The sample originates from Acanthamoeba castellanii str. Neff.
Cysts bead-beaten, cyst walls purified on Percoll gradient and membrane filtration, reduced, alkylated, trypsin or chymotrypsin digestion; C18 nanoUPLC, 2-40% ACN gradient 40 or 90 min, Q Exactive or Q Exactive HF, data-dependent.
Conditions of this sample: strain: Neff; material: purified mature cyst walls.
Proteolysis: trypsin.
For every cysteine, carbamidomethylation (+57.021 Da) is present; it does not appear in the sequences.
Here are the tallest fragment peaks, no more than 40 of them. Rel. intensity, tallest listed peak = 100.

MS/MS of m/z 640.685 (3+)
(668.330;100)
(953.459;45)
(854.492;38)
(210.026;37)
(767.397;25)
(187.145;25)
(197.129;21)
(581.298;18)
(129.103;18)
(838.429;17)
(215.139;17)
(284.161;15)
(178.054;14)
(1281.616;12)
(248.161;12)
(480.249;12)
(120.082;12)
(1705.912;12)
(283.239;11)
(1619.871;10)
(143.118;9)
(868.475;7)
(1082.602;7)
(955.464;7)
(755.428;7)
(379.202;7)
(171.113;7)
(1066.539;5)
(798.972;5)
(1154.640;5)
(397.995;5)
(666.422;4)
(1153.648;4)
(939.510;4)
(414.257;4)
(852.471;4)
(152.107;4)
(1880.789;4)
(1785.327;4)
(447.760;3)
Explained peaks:
  248.161 y2 +TK
  379.202 y3 +M
  480.249 y4 +T
  581.298 y5 +T
  668.330 y6 +S
  767.397 y7 +V
  838.429 y8 +A
  953.459 y9 +D
  1066.539 y10 +I
  1705.912 y16
  215.139 b2 +LT
  755.428 b7
  854.492 b8 +V
  1082.602 b10 +ID
  1153.648 b11 +A
  129.103 y1-H2O
  197.129 b2-H2O
  284.161 b3-H2O
  187.145 a2
  143.118 internal AV-CO
  171.113 internal AV
  666.422 internal PLKDVI
Best match: LTSPLKDVIDAVSTTMTK
Reliability: 99%
Close rivals: none
Modified residues: none; Chemical formula: C83H146N20O29S; Monoisotopic mass: 1919.0285 Da; Matched intensity: 74%; Bonds covered: 11 of 17